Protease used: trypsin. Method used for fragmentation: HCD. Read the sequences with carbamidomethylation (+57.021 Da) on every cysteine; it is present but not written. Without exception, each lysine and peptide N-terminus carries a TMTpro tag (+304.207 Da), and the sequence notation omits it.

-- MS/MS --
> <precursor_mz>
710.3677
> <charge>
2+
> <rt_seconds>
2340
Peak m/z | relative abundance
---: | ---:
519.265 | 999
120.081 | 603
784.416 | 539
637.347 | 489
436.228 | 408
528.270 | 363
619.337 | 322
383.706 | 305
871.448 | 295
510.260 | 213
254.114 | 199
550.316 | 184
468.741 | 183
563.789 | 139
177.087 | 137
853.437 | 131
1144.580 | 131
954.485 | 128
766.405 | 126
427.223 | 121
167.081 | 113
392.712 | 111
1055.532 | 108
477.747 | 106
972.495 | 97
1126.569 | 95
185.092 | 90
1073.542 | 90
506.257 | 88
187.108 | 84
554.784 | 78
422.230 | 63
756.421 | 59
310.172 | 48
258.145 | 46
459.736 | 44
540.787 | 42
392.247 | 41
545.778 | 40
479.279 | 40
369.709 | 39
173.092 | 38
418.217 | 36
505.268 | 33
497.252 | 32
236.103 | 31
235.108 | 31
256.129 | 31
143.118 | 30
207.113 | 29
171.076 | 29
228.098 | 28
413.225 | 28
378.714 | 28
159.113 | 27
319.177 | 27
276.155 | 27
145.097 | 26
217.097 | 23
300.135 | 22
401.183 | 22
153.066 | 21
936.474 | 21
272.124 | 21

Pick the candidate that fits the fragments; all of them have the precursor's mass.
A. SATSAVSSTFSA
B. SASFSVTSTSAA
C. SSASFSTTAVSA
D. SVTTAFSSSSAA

The peptide is SSASFSTTAVSA (C).

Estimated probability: 99%
Ion assignments: imm. F = 120.081 | b(5) = 784.416 | b(4) = 637.347 | b(4)-H2O = 619.337 | b(6) = 871.448 | b(3) = 550.316 | y(2) = 177.087 | b(6)-H2O = 853.437 | b(9) = 1144.580 | b(7)-H2O = 954.485 | b(5)-H2O = 766.405 | b(8)-H2O = 1055.532 | b(7) = 972.495 | b(9)-H2O = 1126.569 | b(8) = 1073.542 | internal VS = 187.108 | a(5) = 756.421 | y(3)-H2O = 258.145 | b(1) = 392.247 | b(2) = 479.279 | internal TA = 173.092 | internal SF = 235.108 | internal SF-CO = 207.113 | internal VS-CO = 159.113 | y(3) = 276.155 | internal TA-CO = 145.097 | internal SF-H2O = 217.097